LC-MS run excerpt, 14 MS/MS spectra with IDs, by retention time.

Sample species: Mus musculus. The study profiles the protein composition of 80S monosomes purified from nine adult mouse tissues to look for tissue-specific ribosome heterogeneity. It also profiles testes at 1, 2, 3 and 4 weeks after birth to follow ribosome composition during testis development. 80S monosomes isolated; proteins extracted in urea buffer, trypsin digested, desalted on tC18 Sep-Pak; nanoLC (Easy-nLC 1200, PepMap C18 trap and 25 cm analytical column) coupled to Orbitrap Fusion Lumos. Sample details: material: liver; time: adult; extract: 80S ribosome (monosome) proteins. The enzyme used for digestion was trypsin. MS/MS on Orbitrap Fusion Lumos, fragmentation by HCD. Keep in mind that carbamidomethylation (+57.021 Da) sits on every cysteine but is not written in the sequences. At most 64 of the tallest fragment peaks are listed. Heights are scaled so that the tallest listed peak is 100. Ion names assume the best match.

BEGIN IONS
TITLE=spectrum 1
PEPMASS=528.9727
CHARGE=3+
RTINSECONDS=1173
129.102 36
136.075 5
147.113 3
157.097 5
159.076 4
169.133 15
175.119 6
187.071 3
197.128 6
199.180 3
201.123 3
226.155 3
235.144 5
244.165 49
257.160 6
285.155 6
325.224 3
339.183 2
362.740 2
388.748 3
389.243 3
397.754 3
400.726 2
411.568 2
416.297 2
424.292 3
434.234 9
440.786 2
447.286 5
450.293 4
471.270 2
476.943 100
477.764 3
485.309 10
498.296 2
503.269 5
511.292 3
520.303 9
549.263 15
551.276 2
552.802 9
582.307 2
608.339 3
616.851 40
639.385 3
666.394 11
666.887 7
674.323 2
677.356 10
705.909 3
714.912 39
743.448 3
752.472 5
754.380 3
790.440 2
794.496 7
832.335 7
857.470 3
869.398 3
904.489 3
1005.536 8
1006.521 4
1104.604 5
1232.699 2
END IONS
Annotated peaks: 175.119 = y1 +R; 434.234 = y4 +GTT; 549.263 = y5 +D; 677.356 = y6 +K; 339.183 = y6 2+; 790.440 = y7 +I; 904.489 = y8 +N; 1005.536 = y9 +T; 503.269 = y9 2+; 1104.604 = y10 +V; 552.802 = y10 2+; 1232.699 = y11 +K; 616.851 = y11 2+; 666.394 = y12 2+ +V; 714.912 = y13 2+ +P; 476.943 = y13 3+; 157.097 = b2 +GV; 705.909 = b14 2+; 608.339 = y11-NH3 2+; 129.102 = a2; 226.155 = a3; 325.224 = int. PVK; 424.292 = int. VPVK; 639.385 = int. PVKVTN
Peptide: GVPVKVTNIKDGTTR - 0.99

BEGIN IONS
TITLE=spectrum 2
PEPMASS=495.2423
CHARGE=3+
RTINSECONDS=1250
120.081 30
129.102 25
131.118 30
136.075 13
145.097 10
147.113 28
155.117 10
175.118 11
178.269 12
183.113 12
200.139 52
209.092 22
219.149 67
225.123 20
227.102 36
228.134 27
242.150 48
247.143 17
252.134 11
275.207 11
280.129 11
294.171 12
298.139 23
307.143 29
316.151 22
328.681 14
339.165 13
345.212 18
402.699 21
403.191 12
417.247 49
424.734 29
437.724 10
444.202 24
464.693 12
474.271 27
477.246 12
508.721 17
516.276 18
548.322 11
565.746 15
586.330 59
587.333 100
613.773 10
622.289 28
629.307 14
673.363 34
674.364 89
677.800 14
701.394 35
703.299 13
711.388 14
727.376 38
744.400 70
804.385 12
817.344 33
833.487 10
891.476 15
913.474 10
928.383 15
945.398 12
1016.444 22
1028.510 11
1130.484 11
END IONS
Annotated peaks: 147.113 = y1 +K; 275.207 = y2 +K; 548.322 = y4 +CI; 711.388 = y5 +Y; 913.474 = y7 +TT; 1028.510 = y8 +D; 228.134 = b2 +NI; 129.102 = y1-H2O; 200.139 = a2; 136.075 = immonium Y
Peptide: NINNDTTYCIKK - 0.90

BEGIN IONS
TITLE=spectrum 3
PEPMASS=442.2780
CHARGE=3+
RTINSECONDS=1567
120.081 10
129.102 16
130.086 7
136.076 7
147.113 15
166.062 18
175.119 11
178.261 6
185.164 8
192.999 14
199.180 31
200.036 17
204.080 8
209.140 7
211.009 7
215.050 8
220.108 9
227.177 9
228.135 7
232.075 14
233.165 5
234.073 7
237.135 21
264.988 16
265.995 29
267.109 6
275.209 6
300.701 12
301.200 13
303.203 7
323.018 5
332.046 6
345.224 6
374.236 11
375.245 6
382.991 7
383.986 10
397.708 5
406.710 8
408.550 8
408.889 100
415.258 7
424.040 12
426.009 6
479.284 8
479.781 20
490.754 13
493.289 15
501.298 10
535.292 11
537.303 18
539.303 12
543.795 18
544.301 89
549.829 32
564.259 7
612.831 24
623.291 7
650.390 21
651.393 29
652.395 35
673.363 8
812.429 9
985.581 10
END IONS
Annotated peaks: 147.113 = y1 +K; 275.209 = y2 +K; 501.298 = y4 +PE; 985.581 = y9; 493.289 = y9 2+; 549.829 = y10 2+ +L; 227.177 = b2 +LI; 129.102 = y1-H2O; 130.086 = y1-NH3; 199.180 = a2
Peptide: LILGGLEKPEKK - 0.90

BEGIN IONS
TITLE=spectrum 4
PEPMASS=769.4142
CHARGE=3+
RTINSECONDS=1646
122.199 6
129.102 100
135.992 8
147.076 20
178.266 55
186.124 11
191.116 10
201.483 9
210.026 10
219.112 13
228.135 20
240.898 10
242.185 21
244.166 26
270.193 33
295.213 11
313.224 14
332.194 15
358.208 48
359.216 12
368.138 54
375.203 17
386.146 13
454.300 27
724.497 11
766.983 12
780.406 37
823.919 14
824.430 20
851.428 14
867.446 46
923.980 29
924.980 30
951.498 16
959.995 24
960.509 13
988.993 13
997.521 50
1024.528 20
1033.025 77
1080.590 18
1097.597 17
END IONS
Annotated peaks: 147.076 = y1 +Q; 332.194 = y3 +GK; 1097.597 = y10; 780.406 = y14 2+; 823.919 = y15 2+ +S; 867.446 = y16 2+ +S; 923.980 = y17 2+ +L; 997.521 = y18 2+ +F; 1033.025 = y19 2+ +A; 242.185 = b2 +IK; 313.224 = b3 +A; 1080.590 = b20 2+; 988.993 = y18-NH3 2+; 1024.528 = y19-NH3 2+; 295.213 = b3-H2O
Peptide: IKAFLSSPEHVNRPINGNGKQ - 0.90

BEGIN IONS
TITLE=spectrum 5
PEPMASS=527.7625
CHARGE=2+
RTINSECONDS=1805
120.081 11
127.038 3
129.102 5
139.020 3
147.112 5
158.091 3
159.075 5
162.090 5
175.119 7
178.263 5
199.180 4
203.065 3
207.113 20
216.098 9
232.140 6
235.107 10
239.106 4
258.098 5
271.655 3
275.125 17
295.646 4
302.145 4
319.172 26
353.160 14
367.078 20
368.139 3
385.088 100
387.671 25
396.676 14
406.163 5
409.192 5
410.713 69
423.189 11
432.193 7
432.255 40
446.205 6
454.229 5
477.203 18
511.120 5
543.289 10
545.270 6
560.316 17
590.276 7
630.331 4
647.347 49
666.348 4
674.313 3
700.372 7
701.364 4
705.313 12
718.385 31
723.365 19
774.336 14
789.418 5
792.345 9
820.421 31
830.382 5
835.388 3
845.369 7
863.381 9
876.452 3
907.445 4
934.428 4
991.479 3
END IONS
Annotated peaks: 147.112 = y1 +K; 666.348 = y5; 723.365 = y6 +G; 820.421 = y7 +P; 410.713 = y7 2+; 907.445 = y8 +S; 454.229 = y8 2+; 235.107 = b2 +FS; 129.102 = y1-H2O; 207.113 = a2; 446.205 = int. PGYQ; 545.270 = int. PGYQV; 674.313 = int. PGYQVE; 120.081 = immonium F
Peptide: FSPGYQVEK - 0.99
Likely also present: HHMALDSAASQLSGR, 3+, precursor 527.59. Ions: 175.119 = y1; 232.140 = y2; 275.125 = b2; 319.172 = y3; 406.163 = b3; 432.255 = y4; 477.203 = b4; 560.316 = y5; 647.347 = y6; 705.313 = b6; 718.385 = y7; 789.418 = y8; 792.345 = b7; 863.381 = b8; 876.452 = y9; 991.479 = y10

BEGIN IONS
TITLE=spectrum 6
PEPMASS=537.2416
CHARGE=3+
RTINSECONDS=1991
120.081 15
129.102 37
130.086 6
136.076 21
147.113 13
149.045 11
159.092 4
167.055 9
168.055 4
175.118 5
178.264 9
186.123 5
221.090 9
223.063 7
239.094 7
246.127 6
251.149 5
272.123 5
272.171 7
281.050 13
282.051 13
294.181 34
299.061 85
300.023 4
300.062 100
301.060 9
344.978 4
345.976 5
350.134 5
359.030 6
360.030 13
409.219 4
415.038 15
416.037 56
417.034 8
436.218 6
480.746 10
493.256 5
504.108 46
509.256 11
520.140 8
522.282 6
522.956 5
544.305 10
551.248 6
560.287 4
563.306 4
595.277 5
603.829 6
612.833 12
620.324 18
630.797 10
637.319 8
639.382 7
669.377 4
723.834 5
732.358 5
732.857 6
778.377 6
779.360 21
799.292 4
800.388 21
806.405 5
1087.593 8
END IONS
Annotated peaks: 175.118 = y1 +R; 272.171 = y2 +P; 563.306 = y5 +GPH; 620.324 = y6 +G; 806.405 = y7 +W; 480.746 = y9 2+ +PG; 509.256 = y10 2+ +G; 595.277 = y12 2+ +GD; 630.797 = y13 2+ +A; 723.834 = y15 2+ +GE; 221.090 = b2 +YG; 350.134 = b3 +E; 136.076 = immonium Y; 159.092 = immonium W
Peptide: YGEAGDGPGWGGPHPR - 0.90
Likely also present: SGKYDLDFK, 2+, precursor 536.77. Ions: 147.113 = y1; 294.181 = y2; 436.218 = b4; 551.248 = b5; 637.319 = y5; 779.360 = b7

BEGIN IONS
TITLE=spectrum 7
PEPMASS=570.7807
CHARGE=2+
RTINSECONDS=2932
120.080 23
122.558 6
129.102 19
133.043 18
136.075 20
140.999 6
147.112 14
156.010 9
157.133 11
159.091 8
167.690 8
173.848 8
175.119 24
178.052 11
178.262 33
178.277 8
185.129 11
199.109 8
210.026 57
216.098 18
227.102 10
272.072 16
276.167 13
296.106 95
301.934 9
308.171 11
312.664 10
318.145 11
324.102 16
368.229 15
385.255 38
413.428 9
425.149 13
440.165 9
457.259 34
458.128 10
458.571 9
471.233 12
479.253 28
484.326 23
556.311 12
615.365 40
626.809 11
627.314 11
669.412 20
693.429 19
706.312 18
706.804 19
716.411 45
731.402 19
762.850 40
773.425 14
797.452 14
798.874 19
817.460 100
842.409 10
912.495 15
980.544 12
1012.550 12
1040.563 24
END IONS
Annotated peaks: 175.119 = y1 +R; 385.255 = y3 +PL; 484.326 = y4 +V; 615.365 = y5 +M; 716.411 = y6 +T; 817.460 = y7 +T; 324.102 = b2 +CY; 425.149 = b3 +T; 368.229 = y3-NH3; 133.043 = a1; 296.106 = a2; 136.075 = immonium Y
Peptide: CYTTMVPLR - 0.99

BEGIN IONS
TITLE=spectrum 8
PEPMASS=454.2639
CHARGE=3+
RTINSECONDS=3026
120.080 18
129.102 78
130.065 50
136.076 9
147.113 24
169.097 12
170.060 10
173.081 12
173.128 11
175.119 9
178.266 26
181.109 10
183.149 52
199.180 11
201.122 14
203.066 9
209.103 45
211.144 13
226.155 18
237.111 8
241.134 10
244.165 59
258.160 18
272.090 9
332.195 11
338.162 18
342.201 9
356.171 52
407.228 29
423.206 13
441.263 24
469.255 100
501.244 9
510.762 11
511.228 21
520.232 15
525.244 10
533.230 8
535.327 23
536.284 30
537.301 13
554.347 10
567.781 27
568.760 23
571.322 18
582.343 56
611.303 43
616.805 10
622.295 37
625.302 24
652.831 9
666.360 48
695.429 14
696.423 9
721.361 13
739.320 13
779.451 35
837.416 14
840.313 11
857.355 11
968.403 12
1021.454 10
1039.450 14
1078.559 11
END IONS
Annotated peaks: 147.113 = y1 +K; 244.165 = y2 +P; 407.228 = y3 +Y; 535.327 = y4 +K; 666.360 = y5 +M; 779.451 = y6 +L; 209.103 = b2 +HA; 356.171 = b3 +F; 469.255 = b4 +L; 582.343 = b5 +I; 695.429 = b6 +L; 129.102 = y1-H2O; 226.155 = y2-H2O; 338.162 = b3-H2O; 181.109 = a2; 441.263 = a4; 554.347 = a5; 332.195 = int. AFL; 423.206 = int. MKY; 120.080 = immonium F; 136.076 = immonium Y
Peptide: HAFLILMKYPK - 0.99

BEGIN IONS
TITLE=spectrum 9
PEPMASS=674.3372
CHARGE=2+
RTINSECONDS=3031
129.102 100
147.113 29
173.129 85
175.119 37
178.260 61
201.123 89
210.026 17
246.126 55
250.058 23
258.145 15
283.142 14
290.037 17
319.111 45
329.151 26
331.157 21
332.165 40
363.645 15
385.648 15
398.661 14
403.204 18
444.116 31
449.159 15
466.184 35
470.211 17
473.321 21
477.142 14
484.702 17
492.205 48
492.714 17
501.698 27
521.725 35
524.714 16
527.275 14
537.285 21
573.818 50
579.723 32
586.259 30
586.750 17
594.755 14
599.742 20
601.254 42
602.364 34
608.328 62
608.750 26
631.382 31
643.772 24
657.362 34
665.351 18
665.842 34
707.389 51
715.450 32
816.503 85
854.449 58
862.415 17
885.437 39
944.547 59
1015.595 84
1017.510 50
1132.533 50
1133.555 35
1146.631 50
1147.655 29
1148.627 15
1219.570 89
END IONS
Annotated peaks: 175.119 = y1 +R; 537.285 = y5; 707.389 = y7 +VA; 854.449 = y8 +F; 1017.510 = y9 +Y; 1132.533 = y10 +D; 1219.570 = y11 +S; 331.157 = b3 +KSD
Peptide: KSDYFVAFSAGR - 0.99
Likely also present: SLMAQTLEAVKR, 2+, precursor 673.88. Ions: 201.123 = b2; 332.165 = b3; 473.321 = y4; 602.364 = y5; 944.547 = y8; 1146.631 = y10

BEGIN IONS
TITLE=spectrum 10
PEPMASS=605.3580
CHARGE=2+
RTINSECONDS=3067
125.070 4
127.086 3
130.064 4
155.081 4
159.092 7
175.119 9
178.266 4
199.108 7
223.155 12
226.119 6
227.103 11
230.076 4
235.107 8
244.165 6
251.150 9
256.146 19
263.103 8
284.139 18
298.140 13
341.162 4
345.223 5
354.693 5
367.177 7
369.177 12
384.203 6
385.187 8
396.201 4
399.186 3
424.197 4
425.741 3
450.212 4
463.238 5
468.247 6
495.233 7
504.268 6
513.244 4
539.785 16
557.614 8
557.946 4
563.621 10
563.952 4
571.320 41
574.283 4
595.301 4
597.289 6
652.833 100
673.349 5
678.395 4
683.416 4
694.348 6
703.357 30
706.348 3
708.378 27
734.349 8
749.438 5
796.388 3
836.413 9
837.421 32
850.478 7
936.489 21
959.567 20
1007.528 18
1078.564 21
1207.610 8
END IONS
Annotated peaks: 175.119 = y1 +R; 345.223 = y3 +AV; 683.416 = y7; 959.567 = y9 +YL; 251.150 = b2 +HI; 396.201 = b3-H2O; 223.155 = a2
Peptide: HIYLGLPAAVR - 0.90

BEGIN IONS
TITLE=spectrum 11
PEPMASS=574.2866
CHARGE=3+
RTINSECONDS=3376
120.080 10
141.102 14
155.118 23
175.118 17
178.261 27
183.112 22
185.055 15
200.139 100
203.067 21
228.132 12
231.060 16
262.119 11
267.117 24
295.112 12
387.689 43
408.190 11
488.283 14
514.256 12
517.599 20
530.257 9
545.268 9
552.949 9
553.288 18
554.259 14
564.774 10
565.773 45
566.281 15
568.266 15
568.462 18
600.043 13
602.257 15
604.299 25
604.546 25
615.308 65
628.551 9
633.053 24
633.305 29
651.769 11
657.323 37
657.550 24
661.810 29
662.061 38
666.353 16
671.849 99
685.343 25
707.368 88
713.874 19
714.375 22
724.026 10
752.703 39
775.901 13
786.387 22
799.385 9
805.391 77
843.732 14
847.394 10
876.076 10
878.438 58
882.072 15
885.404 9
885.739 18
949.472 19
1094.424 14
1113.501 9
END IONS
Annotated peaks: 175.118 = y1 +R; 666.353 = y6; 878.438 = y8 +PD; 657.323 = y12 2+; 713.874 = y13 2+ +L; 295.112 = b2 +M(ox)F; 408.190 = b3 +L; 267.117 = a2; 552.949 = p-CH4SO 3+; 120.080 = immonium F; 714.375 = y13 2+ isotope
Peptide: M(ox)FLGIQHPDSAVSFR - 0.90

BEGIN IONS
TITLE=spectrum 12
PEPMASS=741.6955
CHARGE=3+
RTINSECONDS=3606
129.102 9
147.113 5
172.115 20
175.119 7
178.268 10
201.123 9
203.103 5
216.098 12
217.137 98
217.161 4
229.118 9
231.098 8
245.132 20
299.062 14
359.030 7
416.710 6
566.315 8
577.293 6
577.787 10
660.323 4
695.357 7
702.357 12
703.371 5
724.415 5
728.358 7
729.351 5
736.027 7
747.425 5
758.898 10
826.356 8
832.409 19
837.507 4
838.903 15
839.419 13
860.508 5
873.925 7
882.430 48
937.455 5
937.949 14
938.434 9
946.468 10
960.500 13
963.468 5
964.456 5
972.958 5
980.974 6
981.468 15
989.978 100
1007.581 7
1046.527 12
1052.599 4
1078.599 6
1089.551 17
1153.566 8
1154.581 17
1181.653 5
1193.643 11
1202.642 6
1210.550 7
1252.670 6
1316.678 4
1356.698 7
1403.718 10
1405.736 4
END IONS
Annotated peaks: 175.119 = y1 +R; 566.315 = y4 +FIM; 695.357 = y5 +E; 832.409 = y6 +H; 416.710 = y6 2+; 960.500 = y7 +K; 1089.551 = y8 +E; 1202.642 = y9 +I; 1316.678 = y10 +N; 1403.718 = y11 +S; 702.357 = y11 2+; 758.898 = y12 2+ +L; 838.903 = y13 2+ +C; 882.430 = y14 2+ +S; 946.468 = y15 2+ +Q; 989.978 = y16 2+ +S; 660.323 = y16 3+; 1046.527 = y17 2+ +I; 245.132 = b2 +MI; 873.925 = y14-NH3 2+; 937.455 = y15-H2O 2+; 937.949 = y15-NH3 2+; 980.974 = y16-H2O 2+; 981.468 = y16-NH3 2+; 217.137 = a2; 736.027 = p-NH3 3+; 201.123 = int. IS; 216.098 = int. SQ
Peptide: MISQSCLSNIEKHEFIMR - 0.99

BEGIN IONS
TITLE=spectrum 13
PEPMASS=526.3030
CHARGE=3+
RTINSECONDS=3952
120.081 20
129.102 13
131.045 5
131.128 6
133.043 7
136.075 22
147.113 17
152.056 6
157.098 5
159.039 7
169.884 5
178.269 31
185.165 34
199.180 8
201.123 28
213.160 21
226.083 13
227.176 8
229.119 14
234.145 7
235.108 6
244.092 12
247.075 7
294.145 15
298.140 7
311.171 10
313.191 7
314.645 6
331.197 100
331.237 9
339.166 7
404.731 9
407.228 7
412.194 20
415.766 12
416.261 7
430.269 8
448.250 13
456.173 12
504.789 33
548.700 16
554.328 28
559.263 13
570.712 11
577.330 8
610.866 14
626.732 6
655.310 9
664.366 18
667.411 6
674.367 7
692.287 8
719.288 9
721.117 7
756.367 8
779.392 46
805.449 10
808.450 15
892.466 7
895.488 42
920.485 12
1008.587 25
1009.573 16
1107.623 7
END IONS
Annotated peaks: 147.113 = y1 +K; 808.450 = y6; 404.731 = y6 2+; 895.488 = y7 +S; 448.250 = y7 2+; 1008.587 = y8 +L; 504.789 = y8 2+; 1107.623 = y9 +V; 554.328 = y9 2+; 610.866 = y10 2+ +L; 667.411 = y11 2+ +I; 244.092 = b2 +EN; 129.102 = y1-H2O; 226.083 = b2-H2O; 339.166 = b3-H2O; 136.075 = immonium Y
Peptide: ENILVLSYEQLKK - 0.99

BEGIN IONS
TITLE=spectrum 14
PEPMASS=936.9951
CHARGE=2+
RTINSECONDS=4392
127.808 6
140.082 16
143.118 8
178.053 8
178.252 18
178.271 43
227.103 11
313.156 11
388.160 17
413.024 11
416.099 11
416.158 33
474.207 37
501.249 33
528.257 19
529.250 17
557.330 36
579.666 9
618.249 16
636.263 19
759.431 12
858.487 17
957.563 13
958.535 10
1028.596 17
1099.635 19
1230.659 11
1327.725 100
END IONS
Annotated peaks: 557.330 = y5; 759.431 = y7 +TT; 858.487 = y8 +V; 957.563 = y9 +V; 1028.596 = y10 +A; 1099.635 = y11 +A; 1230.659 = y12 +M; 1327.725 = y13 +P; 528.257 = b6-H2O; 529.250 = b6-NH3; 143.118 = a2; 227.103 = int. PE
Peptide: GIGNGFPMAAVVTTPEIAK - 0.90